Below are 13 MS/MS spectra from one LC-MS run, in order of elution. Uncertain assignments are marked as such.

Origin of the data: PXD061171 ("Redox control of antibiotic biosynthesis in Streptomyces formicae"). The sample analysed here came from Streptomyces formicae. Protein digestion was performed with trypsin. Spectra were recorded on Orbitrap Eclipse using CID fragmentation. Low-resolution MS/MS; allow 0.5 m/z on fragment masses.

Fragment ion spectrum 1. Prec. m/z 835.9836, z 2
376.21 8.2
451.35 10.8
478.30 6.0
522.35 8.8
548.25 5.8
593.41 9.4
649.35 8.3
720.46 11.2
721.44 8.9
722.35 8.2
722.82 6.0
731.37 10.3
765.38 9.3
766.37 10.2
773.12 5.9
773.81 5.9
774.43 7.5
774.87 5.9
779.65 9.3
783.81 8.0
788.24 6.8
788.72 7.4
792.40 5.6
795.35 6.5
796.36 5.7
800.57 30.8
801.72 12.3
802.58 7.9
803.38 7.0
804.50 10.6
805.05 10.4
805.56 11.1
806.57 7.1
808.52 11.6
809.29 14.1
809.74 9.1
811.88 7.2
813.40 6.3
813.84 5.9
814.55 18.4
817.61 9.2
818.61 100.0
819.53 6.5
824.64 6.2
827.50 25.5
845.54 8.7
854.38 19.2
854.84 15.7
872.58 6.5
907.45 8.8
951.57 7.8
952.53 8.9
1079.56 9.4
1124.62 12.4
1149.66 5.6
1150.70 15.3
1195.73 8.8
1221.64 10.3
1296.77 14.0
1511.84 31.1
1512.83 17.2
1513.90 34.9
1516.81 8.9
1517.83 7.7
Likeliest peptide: [TMTpro]-ATATAGETAAAK[TMTpro], probability 90%
Modifications: a TMTpro tag on the N-terminus and a TMTpro tag on K12
Molecular formula: C59[13C]14H125N15[15N]4O24
Protein match: Transcriptional regulator, DeoR family (KY5_6161, A0A291QHI3)
Taxon: Streptomyces formicae
Peak assignments:
* 376.21 = b1
* 451.35 = y1
* 522.35 = y2
* 548.25 = b3
* 593.41 = y3
* 649.35 = b4
* 720.46 = b5
* 765.38 = y5
* 951.57 = y7
* 1149.66 = b10

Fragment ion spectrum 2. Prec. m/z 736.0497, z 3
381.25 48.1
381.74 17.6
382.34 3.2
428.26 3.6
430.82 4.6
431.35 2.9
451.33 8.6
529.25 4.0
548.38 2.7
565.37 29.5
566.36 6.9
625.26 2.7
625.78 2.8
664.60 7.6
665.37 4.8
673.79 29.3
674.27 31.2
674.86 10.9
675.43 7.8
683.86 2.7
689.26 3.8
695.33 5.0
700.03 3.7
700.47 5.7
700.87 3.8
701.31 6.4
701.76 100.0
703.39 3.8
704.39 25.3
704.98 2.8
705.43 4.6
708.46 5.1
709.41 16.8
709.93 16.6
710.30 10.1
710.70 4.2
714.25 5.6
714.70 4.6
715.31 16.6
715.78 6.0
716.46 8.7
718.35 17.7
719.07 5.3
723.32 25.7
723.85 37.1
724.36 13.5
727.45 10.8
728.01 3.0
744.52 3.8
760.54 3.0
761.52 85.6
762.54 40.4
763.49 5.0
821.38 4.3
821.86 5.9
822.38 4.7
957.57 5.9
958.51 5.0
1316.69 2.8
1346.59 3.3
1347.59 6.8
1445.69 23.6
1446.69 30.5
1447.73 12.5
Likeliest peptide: GRITTWNQGC[Carbamidomethyl]GDVPVNK[TMTpro], probability 99%
Modifications: carbamidomethylation on C10 and a TMTpro tag on K17
Molecular formula: C88[13C]7H153N27[15N]2O29S
Protein match: phosphoserine phosphatase (KY5_1404c, A0A291Q491)
Taxon: Streptomyces formicae
Peak assignments:
* 381.25 = y4(2+)
* 428.26 = b4
* 430.82 = y5(2+)
* 451.33 = y1
* 529.25 = b5
* 548.38 = y2-17
* 565.37 = y2
* 566.36 = y2 iso1
* 625.26 = y9(2+)
* 674.27 = b12(2+)
* 715.31 = b6
* 723.32 = b13(2+)
* 744.52 = y4-17
* 761.52 = y4
* 762.54 = y4 iso1
* 821.38 = b15(2+)
* 1346.59 = b12
* 1445.69 = b13

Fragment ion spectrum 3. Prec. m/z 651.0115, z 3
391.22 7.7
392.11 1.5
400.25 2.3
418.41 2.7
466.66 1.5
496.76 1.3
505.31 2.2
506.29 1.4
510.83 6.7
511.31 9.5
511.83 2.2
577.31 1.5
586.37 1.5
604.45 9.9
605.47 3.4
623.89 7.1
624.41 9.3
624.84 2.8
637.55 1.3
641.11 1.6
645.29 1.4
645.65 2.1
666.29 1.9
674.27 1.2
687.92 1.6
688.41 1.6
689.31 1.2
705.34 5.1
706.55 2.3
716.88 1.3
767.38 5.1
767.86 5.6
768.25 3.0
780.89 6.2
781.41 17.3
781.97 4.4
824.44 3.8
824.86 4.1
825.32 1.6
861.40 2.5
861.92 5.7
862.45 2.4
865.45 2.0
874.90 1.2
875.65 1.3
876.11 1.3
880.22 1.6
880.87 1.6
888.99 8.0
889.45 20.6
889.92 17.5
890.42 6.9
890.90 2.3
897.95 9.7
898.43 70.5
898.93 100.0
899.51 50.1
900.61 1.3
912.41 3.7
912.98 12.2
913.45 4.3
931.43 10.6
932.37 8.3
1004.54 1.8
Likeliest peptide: [TMTpro]-LSVPYRPEQGESER, probability 90%
Modifications: a TMTpro tag on the N-terminus
Molecular formula: C78[13C]7H136N22[15N]2O28
Protein match: Monooxygenase (KY5_6676, A0A291QJQ1)
Taxon: Streptomyces formicae
Peak assignments:
* 391.22 = y3
* 392.11 = y3 iso1
* 418.41 = b1
* 505.31 = b2
* 511.31 = b6(2+)
* 604.45 = b3
* 605.47 = b3 iso1
* 623.89 = b8(2+)
* 705.34 = y6
* 767.38 = y13(2+)
* 781.41 = b11(2+)
* 824.44 = b12(2+)
* 889.45 = b13(2+)
* 931.43 = y8

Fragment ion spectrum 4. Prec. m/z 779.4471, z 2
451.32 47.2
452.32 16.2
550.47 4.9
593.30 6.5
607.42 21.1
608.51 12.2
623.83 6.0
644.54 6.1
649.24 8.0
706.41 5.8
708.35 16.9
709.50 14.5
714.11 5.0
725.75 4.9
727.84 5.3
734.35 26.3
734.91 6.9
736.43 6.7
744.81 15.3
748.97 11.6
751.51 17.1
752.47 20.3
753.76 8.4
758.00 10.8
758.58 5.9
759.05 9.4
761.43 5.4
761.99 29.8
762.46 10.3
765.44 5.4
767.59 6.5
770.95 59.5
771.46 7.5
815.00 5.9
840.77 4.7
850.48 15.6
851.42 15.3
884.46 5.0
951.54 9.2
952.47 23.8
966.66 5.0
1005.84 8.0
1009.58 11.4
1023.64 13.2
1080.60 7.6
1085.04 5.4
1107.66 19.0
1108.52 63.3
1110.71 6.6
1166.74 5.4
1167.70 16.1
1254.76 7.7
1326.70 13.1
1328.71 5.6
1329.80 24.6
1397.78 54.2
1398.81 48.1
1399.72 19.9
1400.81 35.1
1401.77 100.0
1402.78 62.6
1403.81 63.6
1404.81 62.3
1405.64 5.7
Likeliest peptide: [TMTpro]-SGSGWATGVK[TMTpro], probability 85%; else anything else, probability 15%
Modifications: a TMTpro tag on the N-terminus and a TMTpro tag on K10
Molecular formula: C57[13C]14H114N14[15N]4O20
Protein match: Alkaline phosphatase (KY5_4199c, A0A291QCJ4)
Taxon: Streptomyces formicae
Peak assignments:
* 451.32 = y1
* 452.32 = y1 iso1
* 550.47 = y2
* 593.30 = b4
* 607.42 = y3
* 708.35 = y4
* 762.46 = y5-17
* 850.48 = b6
* 951.54 = b7
* 1107.66 = b9
* 1166.74 = y9

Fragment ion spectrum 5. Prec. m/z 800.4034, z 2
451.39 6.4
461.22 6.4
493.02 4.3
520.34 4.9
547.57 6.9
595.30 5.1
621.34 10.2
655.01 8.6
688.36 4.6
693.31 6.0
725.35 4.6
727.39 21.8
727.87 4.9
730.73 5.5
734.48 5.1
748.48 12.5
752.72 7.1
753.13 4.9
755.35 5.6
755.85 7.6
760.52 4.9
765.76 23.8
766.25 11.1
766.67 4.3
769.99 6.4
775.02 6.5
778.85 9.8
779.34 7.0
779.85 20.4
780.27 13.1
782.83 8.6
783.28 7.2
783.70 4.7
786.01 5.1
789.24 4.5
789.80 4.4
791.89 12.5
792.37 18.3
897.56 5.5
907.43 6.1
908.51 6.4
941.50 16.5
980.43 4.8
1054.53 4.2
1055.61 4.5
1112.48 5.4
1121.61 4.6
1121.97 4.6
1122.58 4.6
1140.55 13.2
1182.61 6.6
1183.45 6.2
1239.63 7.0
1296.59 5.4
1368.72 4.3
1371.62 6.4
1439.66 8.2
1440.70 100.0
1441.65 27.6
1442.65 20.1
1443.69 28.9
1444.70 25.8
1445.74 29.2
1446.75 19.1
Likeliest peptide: [TMTpro]-GVC[Carbamidomethyl]ANTFGAGWR, probability 80%; else anything else, probability 20%
Peak assignments:
* 461.22 = b2
* 621.34 = b3
* 693.31 = y6
* 789.24 = b5-17
* 792.37 = prec-17(2+)
* 907.43 = b6
* 908.51 = y8
* 1054.53 = b7
* 1121.61 = y10-18
* 1122.58 = y10-17
* 1182.61 = b9
* 1183.45 = b9 iso1
* 1239.63 = b10

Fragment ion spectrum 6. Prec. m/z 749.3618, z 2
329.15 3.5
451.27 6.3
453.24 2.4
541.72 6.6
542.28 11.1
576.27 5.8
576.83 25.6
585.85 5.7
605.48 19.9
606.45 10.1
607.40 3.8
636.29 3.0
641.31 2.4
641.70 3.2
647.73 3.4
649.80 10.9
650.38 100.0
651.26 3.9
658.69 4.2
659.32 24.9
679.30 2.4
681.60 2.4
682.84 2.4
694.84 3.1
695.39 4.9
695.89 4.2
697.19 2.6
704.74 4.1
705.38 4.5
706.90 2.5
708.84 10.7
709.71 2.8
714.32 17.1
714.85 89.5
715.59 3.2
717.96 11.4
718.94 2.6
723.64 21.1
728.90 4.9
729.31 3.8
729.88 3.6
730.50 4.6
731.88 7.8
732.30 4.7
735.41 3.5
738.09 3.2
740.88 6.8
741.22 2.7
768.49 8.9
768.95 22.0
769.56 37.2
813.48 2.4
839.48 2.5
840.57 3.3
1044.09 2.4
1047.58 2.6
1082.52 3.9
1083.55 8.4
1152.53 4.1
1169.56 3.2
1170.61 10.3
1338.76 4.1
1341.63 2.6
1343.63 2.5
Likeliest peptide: [TMTpro]-FQTSANESFY, probability 65%; else anything else, probability 35%
Peak assignments:
* 329.15 = y2
* 641.31 = y5-18
* 659.32 = y5
* 768.49 = b4
* 839.48 = b5
* 1082.52 = b7
* 1152.53 = b8-17
* 1169.56 = b8

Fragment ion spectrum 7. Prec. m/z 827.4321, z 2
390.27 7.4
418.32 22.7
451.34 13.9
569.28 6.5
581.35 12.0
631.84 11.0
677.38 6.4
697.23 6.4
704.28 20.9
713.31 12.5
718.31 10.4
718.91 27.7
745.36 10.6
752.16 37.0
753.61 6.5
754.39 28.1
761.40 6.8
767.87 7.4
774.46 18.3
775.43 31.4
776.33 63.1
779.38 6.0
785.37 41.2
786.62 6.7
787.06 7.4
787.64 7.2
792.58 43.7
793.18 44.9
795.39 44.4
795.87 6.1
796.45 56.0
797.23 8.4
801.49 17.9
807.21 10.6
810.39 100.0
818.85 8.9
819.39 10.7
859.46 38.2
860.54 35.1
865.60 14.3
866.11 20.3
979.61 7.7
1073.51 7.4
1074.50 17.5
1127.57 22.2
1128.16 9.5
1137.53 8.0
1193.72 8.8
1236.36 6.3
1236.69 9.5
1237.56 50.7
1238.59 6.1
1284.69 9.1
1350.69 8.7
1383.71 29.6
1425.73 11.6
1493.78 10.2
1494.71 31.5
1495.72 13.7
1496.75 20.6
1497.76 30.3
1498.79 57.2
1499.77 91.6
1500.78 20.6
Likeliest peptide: unknown

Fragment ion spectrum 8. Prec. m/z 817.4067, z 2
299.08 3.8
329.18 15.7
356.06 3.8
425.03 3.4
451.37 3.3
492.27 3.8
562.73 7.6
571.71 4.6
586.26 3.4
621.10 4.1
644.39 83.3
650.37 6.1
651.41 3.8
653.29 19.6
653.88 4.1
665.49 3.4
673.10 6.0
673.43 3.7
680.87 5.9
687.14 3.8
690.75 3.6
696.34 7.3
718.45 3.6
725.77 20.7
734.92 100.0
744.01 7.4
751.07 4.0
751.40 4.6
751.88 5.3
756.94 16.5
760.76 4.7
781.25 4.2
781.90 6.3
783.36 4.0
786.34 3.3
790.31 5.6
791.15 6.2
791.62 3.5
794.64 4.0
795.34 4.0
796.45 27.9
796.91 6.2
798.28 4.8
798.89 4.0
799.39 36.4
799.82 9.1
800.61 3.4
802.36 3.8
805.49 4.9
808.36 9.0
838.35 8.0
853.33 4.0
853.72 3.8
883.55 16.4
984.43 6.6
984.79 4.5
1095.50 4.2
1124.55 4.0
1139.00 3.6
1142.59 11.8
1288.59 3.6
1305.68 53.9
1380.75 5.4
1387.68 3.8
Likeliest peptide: [TMTpro]-SFSGLSTGTYYF, probability 99%
Modifications: a TMTpro tag on the N-terminus
Molecular formula: C71[13C]7H109N13[15N]2O23
Protein match: ABC transport protein BldKB (KY5_5222c, A0A291QEL2)
Taxon: Streptomyces formicae
Peak assignments:
* 329.18 = y2
* 492.27 = y3
* 650.37 = y5
* 665.49 = b4-18
* 751.40 = y6
* 796.45 = b5
* 808.36 = prec-18(2+)
* 838.35 = y7
* 883.55 = b6
* 984.43 = b7
* 1095.50 = y10
* 1124.55 = b9-18
* 1142.59 = b9
* 1305.68 = b10

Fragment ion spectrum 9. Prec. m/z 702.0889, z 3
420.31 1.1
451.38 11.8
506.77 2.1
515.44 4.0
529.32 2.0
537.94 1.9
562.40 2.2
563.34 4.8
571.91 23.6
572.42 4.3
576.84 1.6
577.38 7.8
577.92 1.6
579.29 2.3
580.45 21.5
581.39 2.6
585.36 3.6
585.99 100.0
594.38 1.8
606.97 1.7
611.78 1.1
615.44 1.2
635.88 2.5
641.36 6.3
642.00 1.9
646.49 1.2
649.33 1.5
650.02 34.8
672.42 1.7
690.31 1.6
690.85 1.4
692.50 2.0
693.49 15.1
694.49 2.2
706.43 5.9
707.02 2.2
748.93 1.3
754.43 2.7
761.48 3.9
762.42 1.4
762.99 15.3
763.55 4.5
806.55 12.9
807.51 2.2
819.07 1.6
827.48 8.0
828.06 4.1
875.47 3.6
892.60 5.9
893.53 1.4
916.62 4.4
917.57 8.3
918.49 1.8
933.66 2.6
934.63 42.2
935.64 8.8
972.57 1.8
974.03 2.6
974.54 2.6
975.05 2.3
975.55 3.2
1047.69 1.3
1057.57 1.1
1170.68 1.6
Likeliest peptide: [TMTpro]-SEHLALTLELLEK[TMTpro], probability 85%; else anything else, probability 15%
Modifications: a TMTpro tag on the N-terminus and a TMTpro tag on K13
Molecular formula: C83[13C]14H164N18[15N]4O28
Protein match: Putative oxygenase subunit (KY5_5431, A0A291QFF6)
Taxon: Streptomyces formicae
Peak assignments:
* 451.38 = y1
* 562.40 = y2-18
* 563.34 = y2-17
* 571.91 = y12(3+)
* 580.45 = y2
* 581.39 = y2 iso1
* 585.36 = b8(2+)
* 650.02 = b9(2+)
* 693.49 = y3
* 694.49 = y3 iso1
* 706.43 = b10(2+)
* 762.99 = b11(2+)
* 806.55 = y4
* 807.51 = y4 iso1
* 827.48 = b12(2+)
* 917.57 = y5-18
* 918.49 = y5-18 iso1
* 935.64 = y5

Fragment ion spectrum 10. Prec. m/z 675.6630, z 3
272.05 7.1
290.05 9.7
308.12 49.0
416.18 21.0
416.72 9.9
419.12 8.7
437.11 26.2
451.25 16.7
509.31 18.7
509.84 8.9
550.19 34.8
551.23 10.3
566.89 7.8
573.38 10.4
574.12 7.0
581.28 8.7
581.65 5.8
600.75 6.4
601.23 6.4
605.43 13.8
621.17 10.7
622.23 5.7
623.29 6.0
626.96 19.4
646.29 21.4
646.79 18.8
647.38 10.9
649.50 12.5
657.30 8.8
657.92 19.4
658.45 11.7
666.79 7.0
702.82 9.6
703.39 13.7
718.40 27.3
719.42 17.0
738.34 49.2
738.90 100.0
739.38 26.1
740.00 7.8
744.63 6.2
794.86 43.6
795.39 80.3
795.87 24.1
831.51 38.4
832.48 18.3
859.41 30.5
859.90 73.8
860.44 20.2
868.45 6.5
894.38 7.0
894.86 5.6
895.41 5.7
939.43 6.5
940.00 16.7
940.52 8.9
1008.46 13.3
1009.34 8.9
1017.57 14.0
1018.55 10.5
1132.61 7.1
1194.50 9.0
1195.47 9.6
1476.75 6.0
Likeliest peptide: [TMTpro]-GDQILWNC[Carbamidomethyl]LALEC[Carbamidomethyl]E, probability 99%
Modifications: a TMTpro tag on the N-terminus, carbamidomethylation on C8 and carbamidomethylation on C13
Molecular formula: C81[13C]7H138N20[15N]2O28S2
Protein match: Uncharacterized protein (KY5_6404c, A0A291QIL1)
Taxon: Streptomyces formicae
Peak assignments:
* 290.05 = y2-18
* 308.12 = y2
* 419.12 = y3-18
* 437.11 = y3
* 509.31 = b6(2+)
* 550.19 = y4
* 551.23 = y4 iso1
* 605.43 = b3
* 621.17 = y5
* 622.23 = y5 iso1
* 646.29 = b8(2+)
* 702.82 = b9(2+)
* 718.40 = b4
* 738.34 = b10(2+)
* 795.39 = b11(2+)
* 831.51 = b5
* 832.48 = b5 iso1
* 859.90 = b12(2+)
* 894.38 = y7
* 939.43 = b13(2+)
* 1008.46 = y8
* 1009.34 = y8 iso1
* 1017.57 = b6
* 1018.55 = b6 iso1
* 1194.50 = y9

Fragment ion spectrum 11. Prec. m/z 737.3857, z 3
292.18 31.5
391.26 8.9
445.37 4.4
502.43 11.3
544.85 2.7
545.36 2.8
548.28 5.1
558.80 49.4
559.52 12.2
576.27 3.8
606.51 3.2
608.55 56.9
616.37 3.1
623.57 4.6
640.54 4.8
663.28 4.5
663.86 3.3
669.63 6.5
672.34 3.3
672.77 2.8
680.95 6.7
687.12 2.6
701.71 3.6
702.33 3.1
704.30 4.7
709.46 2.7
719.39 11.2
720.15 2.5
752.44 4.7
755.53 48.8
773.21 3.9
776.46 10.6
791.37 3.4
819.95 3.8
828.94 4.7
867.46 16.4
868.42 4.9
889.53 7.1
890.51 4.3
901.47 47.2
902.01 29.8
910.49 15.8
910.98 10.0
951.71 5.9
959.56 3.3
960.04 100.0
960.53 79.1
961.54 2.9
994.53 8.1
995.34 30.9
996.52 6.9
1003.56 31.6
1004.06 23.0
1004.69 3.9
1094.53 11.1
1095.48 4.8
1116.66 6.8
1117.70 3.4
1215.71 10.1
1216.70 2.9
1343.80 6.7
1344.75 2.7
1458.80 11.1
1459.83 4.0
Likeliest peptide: [TMTpro]-WEGVLNLVQDPTYVSW, probability 99%
Modifications: a TMTpro tag on the N-terminus
Molecular formula: C98[13C]7H153N21[15N]2O29
Protein match: N-acetylmuramoyl-L-alanine amidase (KY5_7686c, A0A291QMJ0)
Taxon: Streptomyces formicae
Peak assignments:
* 292.18 = y2
* 391.26 = y3
* 502.43 = b6(2+)
* 558.80 = b7(2+)
* 608.55 = b8(2+)
* 672.34 = b9(2+)
* 752.44 = y6
* 776.46 = b4
* 819.95 = b12-18(2+)
* 828.94 = b12(2+)
* 867.46 = y7
* 868.42 = y7 iso1
* 889.53 = b5
* 890.51 = b5 iso1
* 901.47 = b13-18(2+)
* 910.49 = b13(2+)
* 960.04 = b14(2+)
* 994.53 = b15-18(2+)
* 995.34 = y8
* 996.52 = y8 iso1
* 1003.56 = b6 or b15(2+)
* 1094.53 = y9
* 1095.48 = y9 iso1
* 1116.66 = b7
* 1117.70 = b7 iso1
* 1215.71 = b8
* 1216.70 = b8 iso1
* 1343.80 = b9
* 1344.75 = b9 iso1
* 1458.80 = b10
* 1459.83 = b10 iso1

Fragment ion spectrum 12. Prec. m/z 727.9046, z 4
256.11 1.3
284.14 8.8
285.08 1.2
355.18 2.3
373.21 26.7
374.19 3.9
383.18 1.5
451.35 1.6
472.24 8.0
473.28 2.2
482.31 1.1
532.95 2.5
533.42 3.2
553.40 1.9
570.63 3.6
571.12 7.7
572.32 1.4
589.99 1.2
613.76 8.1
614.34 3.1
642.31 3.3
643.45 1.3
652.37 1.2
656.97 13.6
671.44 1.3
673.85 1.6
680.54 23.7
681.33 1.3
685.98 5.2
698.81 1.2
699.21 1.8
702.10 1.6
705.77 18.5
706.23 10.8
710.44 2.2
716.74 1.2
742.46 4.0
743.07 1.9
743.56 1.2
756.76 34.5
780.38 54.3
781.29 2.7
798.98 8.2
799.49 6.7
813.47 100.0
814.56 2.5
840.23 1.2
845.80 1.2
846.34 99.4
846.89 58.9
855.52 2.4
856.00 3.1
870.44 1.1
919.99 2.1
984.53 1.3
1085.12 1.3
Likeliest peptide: [TMTpro]-RPQNSVELAALILEEAEVAVVPGEA, probability 90%
Modifications: a TMTpro tag on the N-terminus
Molecular formula: C122[13C]7H215N31[15N]2O42
Protein match: Aminotransferase (KY5_4777c, A0A291QEE0)
Taxon: Streptomyces formicae
Peak assignments:
* 355.18 = y4-18
* 373.21 = y4
* 374.19 = y4 iso1
* 472.24 = y5
* 473.28 = y5 iso1
* 571.12 = y6
* 572.32 = y6 iso1
* 642.31 = y7
* 643.45 = y7 iso1
* 685.98 = b10(2+)
* 742.46 = b11(2+)
* 798.98 = b12(2+)
* 846.34 = b13-18(2+) or b21(3+)
* 855.52 = b13(2+)
* 919.99 = b14(2+)

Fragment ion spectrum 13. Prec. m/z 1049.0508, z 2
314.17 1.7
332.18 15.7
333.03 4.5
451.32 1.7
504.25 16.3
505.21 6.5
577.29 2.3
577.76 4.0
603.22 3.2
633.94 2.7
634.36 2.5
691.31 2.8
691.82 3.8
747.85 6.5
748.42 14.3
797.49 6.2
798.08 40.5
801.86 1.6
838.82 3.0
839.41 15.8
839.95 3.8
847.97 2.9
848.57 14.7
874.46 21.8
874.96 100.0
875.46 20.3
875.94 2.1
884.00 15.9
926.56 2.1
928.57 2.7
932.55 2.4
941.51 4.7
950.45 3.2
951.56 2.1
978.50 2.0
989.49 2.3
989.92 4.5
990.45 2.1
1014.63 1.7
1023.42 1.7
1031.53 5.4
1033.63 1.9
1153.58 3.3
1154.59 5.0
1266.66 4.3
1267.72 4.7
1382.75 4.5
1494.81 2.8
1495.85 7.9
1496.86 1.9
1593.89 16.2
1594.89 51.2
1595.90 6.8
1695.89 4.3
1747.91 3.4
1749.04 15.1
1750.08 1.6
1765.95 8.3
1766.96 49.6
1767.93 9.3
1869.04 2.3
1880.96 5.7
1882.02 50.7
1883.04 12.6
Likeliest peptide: [TMTpro]-YGSLAEEVLDLVTADPT, probability 90%
Modifications: a TMTpro tag on the N-terminus
Molecular formula: C87[13C]7H150N18[15N]2O33
Protein match: glycerol-3-phosphate dehydrogenase (KY5_4861, A0A291QDU9)
Taxon: Streptomyces formicae
Peak assignments:
* 314.17 = y3-18
* 332.18 = y3
* 504.25 = y5
* 505.21 = y5 iso1
* 603.22 = y6
* 926.56 = y9-18
* 1153.58 = b8
* 1154.59 = y11-18
* 1266.66 = b9
* 1494.81 = b11
* 1593.89 = b12
* 1747.91 = b14-18
* 1765.95 = b14
* 1880.96 = b15